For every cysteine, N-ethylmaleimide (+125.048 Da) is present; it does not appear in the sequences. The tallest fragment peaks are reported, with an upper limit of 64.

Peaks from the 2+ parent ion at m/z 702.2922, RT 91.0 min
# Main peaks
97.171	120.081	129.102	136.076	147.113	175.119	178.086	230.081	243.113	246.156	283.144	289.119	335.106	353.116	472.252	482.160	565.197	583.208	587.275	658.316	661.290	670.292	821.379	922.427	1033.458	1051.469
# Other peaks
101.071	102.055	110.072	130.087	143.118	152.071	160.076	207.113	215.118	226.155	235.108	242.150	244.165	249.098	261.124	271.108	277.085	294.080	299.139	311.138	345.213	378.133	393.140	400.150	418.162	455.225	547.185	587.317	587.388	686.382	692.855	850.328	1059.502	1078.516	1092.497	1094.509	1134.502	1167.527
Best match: [+42.0106]-YM[+15.9949]ETYADPEAR, probability 90%
PTMs: acetylation on the N-terminus and oxidation on M2; Chemical formula: C60H86N14O23S; Calculated mass: 1402.5711 Da; Mass error: -0.9 ppm; Intensity explained: 63%; Backbone bonds with an ion: 8 of 10; Residues the ladder does not order: Y1-M2, P8-E9
Peak labels:
- y(4), 472.252
- y(9), 1051.469
- y(8), 922.427
- imm Y, 136.076
- y(7), 821.379
- a(1), 178.086
- b(2)-H2O, 335.106
- y(6), 658.316
- b(2), 353.116
- y(2), 246.156
- y(1), 175.119
- b(2)-CH4SO, 289.119
- b(4)-H2O, 565.197
- y(5), 587.275
- b(3), 482.160
- y(9)-H2O, 1033.458
- p-CH4SO++, 670.292
- b(4), 583.208
- M[+15.9949]E internal, 277.085
- YA-CO internal, 207.113
- imm E, 102.055
- YA internal, 235.108
- y(4)-NH3, 455.225
- y(10)-CH4SO, 1134.502
- b(3)-CH4SO, 418.162
- M[+15.9949]ET internal, 378.133

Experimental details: Taxonomy: Drosophila melanogaster. The sample: strain: S2R+; material: cells; genotype: control knockdown (lacZ dsRNA). Protein cleavage by trypsin. MS2 spectra: HCD, acquired on Q Exactive Plus.